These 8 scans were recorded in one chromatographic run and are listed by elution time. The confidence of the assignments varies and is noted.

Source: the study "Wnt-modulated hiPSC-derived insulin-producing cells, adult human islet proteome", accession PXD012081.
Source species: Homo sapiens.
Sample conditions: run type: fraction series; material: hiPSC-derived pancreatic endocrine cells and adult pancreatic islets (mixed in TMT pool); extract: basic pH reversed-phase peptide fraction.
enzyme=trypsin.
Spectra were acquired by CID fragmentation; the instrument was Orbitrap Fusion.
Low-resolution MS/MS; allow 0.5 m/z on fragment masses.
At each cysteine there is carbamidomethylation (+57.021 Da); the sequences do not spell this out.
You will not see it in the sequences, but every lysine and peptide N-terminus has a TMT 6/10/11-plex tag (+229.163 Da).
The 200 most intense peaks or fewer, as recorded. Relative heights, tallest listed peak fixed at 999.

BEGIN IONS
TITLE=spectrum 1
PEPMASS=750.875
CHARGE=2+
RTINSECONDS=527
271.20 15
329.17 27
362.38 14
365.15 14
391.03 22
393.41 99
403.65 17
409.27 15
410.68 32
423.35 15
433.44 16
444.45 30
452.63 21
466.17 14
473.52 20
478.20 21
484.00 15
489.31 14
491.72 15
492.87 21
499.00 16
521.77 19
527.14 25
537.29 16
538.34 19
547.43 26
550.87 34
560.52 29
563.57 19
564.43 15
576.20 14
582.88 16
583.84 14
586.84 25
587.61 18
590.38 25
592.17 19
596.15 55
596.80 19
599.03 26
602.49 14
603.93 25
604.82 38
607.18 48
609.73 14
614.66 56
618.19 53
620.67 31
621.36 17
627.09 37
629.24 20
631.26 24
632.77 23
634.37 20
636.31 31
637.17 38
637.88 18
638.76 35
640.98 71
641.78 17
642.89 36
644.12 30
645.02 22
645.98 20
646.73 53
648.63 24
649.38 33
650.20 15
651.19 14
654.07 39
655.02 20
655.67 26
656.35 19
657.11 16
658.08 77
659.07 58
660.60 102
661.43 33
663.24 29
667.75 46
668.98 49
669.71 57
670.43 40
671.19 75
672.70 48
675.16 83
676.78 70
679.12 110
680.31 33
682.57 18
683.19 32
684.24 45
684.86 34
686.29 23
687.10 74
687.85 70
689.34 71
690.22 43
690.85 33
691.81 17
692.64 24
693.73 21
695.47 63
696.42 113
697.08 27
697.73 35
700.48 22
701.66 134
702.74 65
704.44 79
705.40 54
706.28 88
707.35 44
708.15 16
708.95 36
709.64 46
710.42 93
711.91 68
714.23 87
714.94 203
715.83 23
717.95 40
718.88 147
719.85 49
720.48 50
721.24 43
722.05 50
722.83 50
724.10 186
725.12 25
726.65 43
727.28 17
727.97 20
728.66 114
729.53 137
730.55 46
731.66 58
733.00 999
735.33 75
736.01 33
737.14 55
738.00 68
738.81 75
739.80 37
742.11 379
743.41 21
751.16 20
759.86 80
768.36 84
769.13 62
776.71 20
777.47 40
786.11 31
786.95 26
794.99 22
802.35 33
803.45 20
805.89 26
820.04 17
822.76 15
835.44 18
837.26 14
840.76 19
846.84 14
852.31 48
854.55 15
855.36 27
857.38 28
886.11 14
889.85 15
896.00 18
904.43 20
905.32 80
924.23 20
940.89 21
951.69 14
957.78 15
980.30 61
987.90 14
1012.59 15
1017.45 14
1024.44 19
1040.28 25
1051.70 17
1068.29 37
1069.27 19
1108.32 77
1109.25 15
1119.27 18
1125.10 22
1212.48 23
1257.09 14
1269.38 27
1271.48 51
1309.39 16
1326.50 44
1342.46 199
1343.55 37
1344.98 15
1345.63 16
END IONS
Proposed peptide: YQQQQYGSGGR
Certainty: likely
Observed mass: 1499.735 Da
Fragment assignments:
mz,ion
596.15,y6
724.10,y7
852.31,y8
980.30,y9
905.32,b5
1068.29,b6
1212.48,b8
1269.38,b9
1326.50,b10
706.28,y7-H2O
631.26,b3-H2O
742.11,parent-H2O²⁺
707.35,y7-H2O 13C
725.12,y7 13C
1069.27,b6 13C

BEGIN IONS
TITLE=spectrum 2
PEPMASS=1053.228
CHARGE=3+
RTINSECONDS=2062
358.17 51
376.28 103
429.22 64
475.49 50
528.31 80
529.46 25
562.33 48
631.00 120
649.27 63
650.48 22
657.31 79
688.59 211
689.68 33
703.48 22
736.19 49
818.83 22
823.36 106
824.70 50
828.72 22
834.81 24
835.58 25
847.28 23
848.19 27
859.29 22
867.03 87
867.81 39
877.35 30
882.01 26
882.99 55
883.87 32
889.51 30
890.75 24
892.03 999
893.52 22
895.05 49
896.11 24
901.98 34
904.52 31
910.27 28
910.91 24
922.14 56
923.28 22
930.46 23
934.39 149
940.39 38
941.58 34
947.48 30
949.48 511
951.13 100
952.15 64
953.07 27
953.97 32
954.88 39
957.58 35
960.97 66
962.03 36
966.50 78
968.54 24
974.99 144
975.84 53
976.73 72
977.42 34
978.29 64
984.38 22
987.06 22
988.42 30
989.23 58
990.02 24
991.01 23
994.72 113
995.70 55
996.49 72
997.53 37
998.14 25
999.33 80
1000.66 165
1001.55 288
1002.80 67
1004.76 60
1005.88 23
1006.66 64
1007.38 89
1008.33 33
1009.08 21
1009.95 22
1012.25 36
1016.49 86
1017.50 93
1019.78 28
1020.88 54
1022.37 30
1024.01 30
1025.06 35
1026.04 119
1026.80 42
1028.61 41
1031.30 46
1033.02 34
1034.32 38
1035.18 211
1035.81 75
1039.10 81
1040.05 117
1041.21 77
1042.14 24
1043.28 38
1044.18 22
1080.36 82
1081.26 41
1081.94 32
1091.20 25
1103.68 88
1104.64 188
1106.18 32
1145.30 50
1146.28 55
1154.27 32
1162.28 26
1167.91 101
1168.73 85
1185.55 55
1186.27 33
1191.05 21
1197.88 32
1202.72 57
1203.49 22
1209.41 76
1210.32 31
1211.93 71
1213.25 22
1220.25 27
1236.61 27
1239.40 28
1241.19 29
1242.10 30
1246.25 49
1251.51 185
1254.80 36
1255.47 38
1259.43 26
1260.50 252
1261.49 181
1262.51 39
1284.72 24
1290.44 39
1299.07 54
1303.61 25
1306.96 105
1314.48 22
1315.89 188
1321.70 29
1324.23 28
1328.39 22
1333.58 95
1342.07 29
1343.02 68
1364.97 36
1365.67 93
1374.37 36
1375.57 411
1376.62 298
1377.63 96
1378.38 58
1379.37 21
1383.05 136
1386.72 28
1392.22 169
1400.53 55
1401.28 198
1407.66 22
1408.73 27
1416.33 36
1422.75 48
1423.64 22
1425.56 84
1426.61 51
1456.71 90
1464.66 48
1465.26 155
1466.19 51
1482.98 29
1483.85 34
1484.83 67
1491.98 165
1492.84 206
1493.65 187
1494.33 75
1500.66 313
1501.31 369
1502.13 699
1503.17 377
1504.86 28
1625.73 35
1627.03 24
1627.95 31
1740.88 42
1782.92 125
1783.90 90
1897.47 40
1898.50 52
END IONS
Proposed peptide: QAVEMKN[Deamidated]DKSEEEQSSSSVK
Certainty: near certain
Mods: deamidation on N7
Chemical formula: C121[13C]16H229N29[15N]4O48S
Theoretical neutral mass: 3156.6632 Da
Bonds covered: 13 of 19
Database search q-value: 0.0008
From protein: Heterogeneous nuclear ribonucleoproteins C1/C2 (HNRNPC, P07910)
Observed mass: 3156.662 Da
Fragment assignments:
mz,ion
376.28,y1
475.49,y2
562.33,y3
823.36,y6
1080.36,y8
1425.56,y11
1782.92,y12
892.03,y12²⁺
949.48,y13²⁺
1007.38,y14²⁺
1251.51,y16²⁺
1315.89,y17²⁺
1365.67,y18²⁺
429.22,b2
528.31,b3
657.31,b4
1260.50,b7
631.00,b7²⁺
1375.57,b8
688.59,b8²⁺
867.03,b9²⁺
974.99,b11²⁺
1040.05,b12²⁺
1167.91,b14²⁺
934.39,y19³⁺ or y7-NH3
529.46,b3 13C
1081.26,y8 13C
1261.49,b7 13C
1376.62,b8 13C
1426.61,y11 13C
1783.90,y12 13C

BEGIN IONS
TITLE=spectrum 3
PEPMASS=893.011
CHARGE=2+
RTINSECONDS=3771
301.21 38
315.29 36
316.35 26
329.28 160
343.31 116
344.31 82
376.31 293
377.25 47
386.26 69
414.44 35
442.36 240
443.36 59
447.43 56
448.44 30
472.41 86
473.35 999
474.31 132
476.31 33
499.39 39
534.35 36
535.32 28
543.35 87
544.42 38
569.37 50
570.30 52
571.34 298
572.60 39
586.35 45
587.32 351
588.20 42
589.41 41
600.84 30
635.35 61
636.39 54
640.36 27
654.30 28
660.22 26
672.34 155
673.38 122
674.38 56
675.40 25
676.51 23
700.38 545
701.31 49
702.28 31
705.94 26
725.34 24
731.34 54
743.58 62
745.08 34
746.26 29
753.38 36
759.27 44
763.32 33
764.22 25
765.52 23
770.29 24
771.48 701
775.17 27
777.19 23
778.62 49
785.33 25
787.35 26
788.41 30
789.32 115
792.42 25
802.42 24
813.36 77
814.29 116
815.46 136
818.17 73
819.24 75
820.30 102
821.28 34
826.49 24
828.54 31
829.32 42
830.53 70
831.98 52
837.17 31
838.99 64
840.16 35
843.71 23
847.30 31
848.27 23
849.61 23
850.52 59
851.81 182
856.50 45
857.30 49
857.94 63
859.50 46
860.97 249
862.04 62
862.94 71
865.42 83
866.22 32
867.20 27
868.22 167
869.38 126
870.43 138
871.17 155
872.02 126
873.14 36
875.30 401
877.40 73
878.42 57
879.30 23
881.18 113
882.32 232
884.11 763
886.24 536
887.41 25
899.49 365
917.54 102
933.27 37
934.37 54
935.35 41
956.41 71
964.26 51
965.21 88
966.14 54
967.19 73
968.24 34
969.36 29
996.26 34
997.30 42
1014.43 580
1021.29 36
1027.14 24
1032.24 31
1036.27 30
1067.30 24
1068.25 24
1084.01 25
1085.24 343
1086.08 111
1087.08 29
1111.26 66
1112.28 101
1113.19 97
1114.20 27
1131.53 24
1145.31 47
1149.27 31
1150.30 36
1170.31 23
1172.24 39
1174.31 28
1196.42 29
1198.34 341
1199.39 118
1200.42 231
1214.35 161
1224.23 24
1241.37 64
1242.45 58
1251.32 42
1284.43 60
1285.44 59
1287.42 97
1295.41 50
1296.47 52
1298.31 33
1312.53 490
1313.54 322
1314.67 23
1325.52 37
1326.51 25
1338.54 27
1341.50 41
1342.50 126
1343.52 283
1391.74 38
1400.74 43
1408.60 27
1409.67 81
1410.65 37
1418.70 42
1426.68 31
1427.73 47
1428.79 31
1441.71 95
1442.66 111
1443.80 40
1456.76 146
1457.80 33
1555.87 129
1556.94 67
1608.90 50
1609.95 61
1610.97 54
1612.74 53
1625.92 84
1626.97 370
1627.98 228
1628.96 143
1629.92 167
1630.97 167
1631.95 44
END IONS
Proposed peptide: VLEEAN[Deamidated]QAINPK
Certainty: near certain
Mods: deamidation on N6
Chemical formula: C73[13C]8H135N17[15N]2O25
Theoretical neutral mass: 1784.0086 Da
Bonds covered: 7 of 11
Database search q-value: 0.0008
From protein: Probable ATP-dependent RNA helicase DDX17 (DDX17, Q92841)
Observed mass: 1784.007 Da
Fragment assignments:
mz,ion
376.31,y1
473.35,y2
587.32,y3
899.49,y6
1214.35,y9
1343.52,y10
1456.76,y11
329.28,b1
442.36,b2
571.34,b3
886.24,b6
1198.34,b9
1312.53,b10
1409.67,b11
1391.74,b11-H2O
301.21,a1
543.35,a3 or y8²⁺
672.34,a4 or y10²⁺
700.38,y4 or b4
771.48,y5 or b5
1014.43,y7 or b7
1085.24,y8 or b8
884.11,parent-H2O²⁺
377.25,y1 13C
443.36,b2 13C
474.31,y2 13C
588.20,y3 13C
887.41,b6 13C
1199.39,b9 13C
1313.54,b10 13C
1410.65,b11 13C
1457.80,y11 13C

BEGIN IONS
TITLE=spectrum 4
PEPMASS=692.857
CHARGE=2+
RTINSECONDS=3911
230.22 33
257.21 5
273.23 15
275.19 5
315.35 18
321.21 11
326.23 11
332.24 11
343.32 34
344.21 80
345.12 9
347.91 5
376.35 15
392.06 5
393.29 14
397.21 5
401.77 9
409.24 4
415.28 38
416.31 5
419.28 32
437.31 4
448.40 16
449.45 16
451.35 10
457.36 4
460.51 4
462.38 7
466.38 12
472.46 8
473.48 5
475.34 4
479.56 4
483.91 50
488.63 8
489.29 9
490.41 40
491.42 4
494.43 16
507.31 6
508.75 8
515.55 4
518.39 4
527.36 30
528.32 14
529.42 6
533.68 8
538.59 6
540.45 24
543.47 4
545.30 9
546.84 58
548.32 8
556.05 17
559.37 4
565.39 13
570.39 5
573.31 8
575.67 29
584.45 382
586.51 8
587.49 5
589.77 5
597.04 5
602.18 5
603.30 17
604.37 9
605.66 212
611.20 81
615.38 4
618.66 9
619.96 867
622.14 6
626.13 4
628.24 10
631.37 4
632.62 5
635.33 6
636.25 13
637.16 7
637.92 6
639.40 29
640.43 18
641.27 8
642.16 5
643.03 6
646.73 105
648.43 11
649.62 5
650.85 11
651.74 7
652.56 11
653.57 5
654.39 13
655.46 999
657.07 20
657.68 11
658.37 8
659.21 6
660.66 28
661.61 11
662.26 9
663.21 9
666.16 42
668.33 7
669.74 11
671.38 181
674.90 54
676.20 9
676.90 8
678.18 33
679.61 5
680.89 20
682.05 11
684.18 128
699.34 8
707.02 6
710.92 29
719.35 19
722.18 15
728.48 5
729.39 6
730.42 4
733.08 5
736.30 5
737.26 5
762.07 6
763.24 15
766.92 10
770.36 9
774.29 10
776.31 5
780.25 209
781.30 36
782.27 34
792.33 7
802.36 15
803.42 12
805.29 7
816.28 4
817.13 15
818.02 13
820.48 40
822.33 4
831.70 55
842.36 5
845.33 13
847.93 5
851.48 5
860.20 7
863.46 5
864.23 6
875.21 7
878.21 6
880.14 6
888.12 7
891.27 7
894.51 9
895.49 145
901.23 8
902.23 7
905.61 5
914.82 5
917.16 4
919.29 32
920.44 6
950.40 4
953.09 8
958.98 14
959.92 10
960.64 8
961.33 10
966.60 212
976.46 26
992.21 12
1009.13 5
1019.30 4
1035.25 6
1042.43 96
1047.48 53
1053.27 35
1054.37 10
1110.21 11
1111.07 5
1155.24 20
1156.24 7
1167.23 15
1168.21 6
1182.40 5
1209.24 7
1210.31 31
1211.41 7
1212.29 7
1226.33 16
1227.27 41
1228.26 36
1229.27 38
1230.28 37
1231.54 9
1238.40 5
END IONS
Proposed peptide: YFAGNLASGGAAG
Certainty: very likely
Mods: only the fixed ones
Chemical formula: C59[13C]4H94N15[15N]O19
Theoretical neutral mass: 1383.6986 Da
Bonds covered: 4 of 12
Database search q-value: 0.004
Observed mass: 1383.699 Da
Fragment assignments:
mz,ion
419.28,y6
490.41,y7
540.45,b2
611.20,b3
895.49,b6
966.60,b7
684.18,parent-H2O²⁺
491.42,y7 13C

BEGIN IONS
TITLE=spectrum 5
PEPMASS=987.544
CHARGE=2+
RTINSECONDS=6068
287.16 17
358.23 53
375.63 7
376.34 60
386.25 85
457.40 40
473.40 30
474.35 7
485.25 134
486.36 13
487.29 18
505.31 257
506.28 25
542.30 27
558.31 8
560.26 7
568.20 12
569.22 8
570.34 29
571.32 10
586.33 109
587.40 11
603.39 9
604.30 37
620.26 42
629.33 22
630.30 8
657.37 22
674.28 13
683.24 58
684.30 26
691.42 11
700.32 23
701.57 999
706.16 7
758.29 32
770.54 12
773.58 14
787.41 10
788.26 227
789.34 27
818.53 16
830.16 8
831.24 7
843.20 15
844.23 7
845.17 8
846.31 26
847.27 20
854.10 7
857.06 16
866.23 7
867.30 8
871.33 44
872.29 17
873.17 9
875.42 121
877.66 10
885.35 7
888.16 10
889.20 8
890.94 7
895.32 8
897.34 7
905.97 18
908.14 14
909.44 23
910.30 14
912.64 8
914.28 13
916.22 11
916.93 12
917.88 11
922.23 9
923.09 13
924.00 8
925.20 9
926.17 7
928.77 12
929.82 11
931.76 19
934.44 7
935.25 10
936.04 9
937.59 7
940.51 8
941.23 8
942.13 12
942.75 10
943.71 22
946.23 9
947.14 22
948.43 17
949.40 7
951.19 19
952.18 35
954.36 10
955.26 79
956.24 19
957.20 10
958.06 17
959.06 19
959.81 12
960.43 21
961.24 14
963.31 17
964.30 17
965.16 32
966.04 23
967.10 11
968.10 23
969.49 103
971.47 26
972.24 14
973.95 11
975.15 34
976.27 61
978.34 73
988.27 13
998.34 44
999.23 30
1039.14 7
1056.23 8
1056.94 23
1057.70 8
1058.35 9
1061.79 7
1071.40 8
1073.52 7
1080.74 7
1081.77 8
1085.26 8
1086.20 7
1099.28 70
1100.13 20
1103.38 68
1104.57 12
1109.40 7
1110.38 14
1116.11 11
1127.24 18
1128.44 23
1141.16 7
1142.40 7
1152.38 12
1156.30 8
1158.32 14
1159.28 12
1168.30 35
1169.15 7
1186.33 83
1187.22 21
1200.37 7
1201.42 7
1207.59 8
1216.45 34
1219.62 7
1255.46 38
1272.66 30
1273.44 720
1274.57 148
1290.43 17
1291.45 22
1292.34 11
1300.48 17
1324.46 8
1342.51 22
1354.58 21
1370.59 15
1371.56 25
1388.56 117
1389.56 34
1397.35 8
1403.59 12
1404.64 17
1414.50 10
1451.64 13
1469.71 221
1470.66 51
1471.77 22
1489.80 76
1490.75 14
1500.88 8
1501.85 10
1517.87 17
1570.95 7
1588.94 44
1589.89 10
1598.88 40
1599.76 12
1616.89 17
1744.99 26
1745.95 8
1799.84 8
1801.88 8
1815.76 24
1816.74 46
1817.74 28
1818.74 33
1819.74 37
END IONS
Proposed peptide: GVVTN[Deamidated]GLDLSPADEK
Certainty: near certain
Mods: deamidation on N5
Chemical formula: C80[13C]8H146N18[15N]2O30
Theoretical neutral mass: 1973.0723 Da
Bonds covered: 11 of 14
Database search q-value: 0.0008
From protein: Neurofilament medium polypeptide (NEFM, P07197)
Observed mass: 1973.073 Da
Fragment assignments:
mz,ion
376.34,y1
505.31,y2
620.26,y3
788.26,y5
875.42,y6
1103.38,y8
1216.45,y9
1273.44,y10
1388.56,y11
1489.80,y12
1588.94,y13
386.25,b2
485.25,b3
586.33,b4
701.57,b5
758.29,b6
871.33,b7
1186.33,b10
1354.58,b12
1469.71,b13
1598.88,b14
971.47,y7-NH3
1371.56,y11-NH3
683.24,b5-H2O
969.49,b8-NH3
457.40,a3
486.36,b3 13C
506.28,y2 13C
587.40,b4 13C
789.34,y5 13C
872.29,b7 13C
1104.57,y8 13C
1187.22,b10 13C
1274.57,y10 13C
1389.56,y11 13C
1470.66,b13 13C
1490.75,y12 13C
1589.89,y13 13C
1599.76,b14 13C

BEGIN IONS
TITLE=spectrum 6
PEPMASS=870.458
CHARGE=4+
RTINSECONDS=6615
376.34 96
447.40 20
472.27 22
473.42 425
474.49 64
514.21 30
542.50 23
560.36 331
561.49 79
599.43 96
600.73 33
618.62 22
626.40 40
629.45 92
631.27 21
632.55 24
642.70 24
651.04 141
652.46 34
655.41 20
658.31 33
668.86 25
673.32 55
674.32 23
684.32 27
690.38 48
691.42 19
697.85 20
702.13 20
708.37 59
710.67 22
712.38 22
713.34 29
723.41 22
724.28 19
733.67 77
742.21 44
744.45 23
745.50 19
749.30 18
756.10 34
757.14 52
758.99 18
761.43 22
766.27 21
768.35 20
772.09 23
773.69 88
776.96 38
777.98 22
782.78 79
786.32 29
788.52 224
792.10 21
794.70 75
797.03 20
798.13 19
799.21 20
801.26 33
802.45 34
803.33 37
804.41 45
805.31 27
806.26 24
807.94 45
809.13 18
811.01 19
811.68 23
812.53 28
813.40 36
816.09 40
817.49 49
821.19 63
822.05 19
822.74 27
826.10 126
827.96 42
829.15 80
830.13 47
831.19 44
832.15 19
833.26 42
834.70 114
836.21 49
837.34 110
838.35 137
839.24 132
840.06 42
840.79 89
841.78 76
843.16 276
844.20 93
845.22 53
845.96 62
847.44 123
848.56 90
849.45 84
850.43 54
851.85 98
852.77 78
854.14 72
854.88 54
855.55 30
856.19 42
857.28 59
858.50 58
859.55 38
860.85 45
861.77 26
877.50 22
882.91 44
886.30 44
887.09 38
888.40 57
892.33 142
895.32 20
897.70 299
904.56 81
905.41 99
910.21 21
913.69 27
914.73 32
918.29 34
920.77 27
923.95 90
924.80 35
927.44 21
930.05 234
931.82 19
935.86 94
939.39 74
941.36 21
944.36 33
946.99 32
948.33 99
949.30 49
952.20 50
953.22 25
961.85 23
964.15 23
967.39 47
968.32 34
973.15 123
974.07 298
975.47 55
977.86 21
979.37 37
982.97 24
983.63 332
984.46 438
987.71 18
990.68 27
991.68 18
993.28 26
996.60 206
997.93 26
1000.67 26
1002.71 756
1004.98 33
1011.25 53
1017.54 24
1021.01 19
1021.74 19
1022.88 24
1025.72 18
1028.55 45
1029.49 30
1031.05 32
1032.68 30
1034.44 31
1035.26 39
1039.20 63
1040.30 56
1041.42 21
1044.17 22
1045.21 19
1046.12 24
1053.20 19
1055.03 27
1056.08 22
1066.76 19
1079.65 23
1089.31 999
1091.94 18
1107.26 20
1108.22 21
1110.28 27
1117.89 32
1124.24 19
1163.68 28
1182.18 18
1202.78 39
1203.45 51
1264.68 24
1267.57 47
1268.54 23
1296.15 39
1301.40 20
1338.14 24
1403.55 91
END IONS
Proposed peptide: TAEEM[Oxidation]KATESGAQSAPLPMEGVDISPK selected as M+1
Certainty: near certain
Mods: oxidation on M5
Chemical formula: C140[13C]12H252N33[15N]3O51S2
Theoretical neutral mass: 3476.7987 Da
Bonds covered: 9 of 26
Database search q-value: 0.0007
From protein: Peptidyl-prolyl cis-trans isomerase FKBP4 (FKBP4, Q02790)
Observed mass: 3477.803 Da (M+1 peak)
Fragment assignments:
mz,ion
376.34,y1
473.42,y2
560.36,y3
788.52,y5
905.41,b13²⁺
948.33,b14²⁺
984.46,b15²⁺
1089.31,b17²⁺
1403.55,b23²⁺
474.49,y2 13C
561.49,y3 13C

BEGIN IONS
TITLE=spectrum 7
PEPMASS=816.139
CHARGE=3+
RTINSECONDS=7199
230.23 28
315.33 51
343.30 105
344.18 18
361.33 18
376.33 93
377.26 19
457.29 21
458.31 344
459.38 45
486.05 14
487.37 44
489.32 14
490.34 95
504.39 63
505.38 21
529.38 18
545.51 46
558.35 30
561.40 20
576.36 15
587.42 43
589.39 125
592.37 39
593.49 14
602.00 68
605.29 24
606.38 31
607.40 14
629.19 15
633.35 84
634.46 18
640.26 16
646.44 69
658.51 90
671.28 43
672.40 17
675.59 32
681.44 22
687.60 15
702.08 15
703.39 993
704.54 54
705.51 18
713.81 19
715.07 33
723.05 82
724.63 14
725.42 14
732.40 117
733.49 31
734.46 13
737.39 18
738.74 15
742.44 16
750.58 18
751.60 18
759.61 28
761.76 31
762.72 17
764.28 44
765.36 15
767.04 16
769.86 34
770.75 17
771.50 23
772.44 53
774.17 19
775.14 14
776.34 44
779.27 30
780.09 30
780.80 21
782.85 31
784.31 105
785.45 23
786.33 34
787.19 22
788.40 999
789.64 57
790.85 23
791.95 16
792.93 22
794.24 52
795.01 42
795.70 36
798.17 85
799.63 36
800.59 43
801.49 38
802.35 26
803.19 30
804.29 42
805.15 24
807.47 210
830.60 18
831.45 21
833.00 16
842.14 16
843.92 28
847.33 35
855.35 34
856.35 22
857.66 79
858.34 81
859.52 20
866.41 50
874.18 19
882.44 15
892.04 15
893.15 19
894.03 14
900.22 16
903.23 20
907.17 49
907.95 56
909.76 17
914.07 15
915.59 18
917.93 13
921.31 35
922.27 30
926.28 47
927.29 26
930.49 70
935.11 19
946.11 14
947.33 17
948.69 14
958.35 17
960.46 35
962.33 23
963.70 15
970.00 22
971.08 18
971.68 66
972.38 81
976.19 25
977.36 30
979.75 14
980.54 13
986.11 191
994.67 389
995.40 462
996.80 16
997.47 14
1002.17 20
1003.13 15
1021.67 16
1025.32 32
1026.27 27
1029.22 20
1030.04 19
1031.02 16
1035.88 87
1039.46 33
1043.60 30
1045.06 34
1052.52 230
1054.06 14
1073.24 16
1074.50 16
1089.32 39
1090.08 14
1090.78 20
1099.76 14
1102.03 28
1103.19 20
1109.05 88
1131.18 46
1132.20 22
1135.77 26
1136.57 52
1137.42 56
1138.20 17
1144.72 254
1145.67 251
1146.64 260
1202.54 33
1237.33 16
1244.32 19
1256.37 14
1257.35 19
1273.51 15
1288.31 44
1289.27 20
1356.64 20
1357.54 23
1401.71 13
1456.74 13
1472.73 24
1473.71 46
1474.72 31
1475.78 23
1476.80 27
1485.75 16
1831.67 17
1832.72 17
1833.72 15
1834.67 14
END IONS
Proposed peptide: LN[Deamidated]EQASEEILKVEQK
Certainty: near certain
Mods: deamidation on N2
Chemical formula: C99[13C]12H187N22[15N]3O35
Theoretical neutral mass: 2445.3935 Da
Bonds covered: 9 of 14
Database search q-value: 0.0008
From protein: Protein SET (SET, Q01105)
Observed mass: 2445.395 Da
Fragment assignments:
mz,ion
376.33,y1
504.39,y2
633.35,y3
732.40,y4
658.51,y7²⁺
723.05,y8²⁺
995.40,y13²⁺
1052.52,y14²⁺
343.30,b1
458.31,b2
587.42,b3
858.34,b11²⁺
972.38,b13²⁺
1035.88,b14²⁺
487.37,y2-NH3
986.11,y13-H2O²⁺
315.33,a1
377.26,y1 13C
459.38,b2 13C
505.38,y2 13C
634.46,y3 13C
733.49,y4 13C

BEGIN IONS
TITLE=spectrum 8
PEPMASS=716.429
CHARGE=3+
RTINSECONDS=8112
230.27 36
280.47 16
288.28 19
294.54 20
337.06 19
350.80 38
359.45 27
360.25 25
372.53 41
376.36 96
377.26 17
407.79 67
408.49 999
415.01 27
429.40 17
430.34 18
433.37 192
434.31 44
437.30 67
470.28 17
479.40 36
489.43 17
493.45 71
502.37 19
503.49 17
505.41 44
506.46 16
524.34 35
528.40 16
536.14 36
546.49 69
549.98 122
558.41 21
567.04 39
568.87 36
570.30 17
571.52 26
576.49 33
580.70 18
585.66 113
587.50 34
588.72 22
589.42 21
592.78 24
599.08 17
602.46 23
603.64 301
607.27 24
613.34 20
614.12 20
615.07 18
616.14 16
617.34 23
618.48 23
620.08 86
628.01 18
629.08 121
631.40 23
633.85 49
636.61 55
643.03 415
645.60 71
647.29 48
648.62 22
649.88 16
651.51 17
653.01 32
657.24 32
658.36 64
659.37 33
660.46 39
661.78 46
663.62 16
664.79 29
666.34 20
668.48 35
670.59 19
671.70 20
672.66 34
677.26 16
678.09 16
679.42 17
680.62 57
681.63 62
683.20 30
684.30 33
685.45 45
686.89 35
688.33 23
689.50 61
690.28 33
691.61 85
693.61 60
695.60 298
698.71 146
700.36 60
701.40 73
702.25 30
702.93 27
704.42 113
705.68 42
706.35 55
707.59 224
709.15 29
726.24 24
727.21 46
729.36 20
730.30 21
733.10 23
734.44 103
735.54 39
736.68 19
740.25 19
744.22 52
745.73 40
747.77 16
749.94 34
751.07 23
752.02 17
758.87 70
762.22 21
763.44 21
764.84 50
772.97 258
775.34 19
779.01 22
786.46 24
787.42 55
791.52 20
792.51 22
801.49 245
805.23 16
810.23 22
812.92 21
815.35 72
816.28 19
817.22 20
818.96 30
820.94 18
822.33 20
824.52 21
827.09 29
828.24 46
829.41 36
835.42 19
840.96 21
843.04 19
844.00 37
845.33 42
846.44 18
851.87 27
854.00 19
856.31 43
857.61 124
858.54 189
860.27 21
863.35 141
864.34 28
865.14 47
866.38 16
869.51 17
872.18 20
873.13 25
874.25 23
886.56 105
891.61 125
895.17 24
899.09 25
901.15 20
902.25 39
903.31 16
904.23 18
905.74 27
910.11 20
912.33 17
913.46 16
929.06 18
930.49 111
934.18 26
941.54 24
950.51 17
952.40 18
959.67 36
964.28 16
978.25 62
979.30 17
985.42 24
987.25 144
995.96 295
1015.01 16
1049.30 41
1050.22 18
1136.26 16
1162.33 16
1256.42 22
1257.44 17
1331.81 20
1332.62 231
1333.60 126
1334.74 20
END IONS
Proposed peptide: KLN[Deamidated]GILADEMGLGK
Certainty: near certain
Mods: deamidation on N3
Chemical formula: C87[13C]12H170N19[15N]3O27S
Theoretical neutral mass: 2146.2640 Da
Bonds covered: 10 of 13
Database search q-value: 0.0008
From protein: Helicase SRCAP (SRCAP, Q6ZRS2)
Observed mass: 2146.265 Da
Fragment assignments:
mz,ion
376.36,y1
433.37,y2
546.49,y3
603.64,y4
734.44,y5
863.35,y6
1332.62,y11
587.50,b1
408.49,b3²⁺
549.98,b6²⁺
585.66,b7²⁺
643.03,b8²⁺
707.59,b9²⁺
772.97,b10²⁺
801.49,b11²⁺
886.56,b13²⁺
698.71,b9-H2O²⁺
377.26,y1 13C
434.31,y2 13C
735.54,y5 13C
864.34,y6 13C
1333.60,y11 13C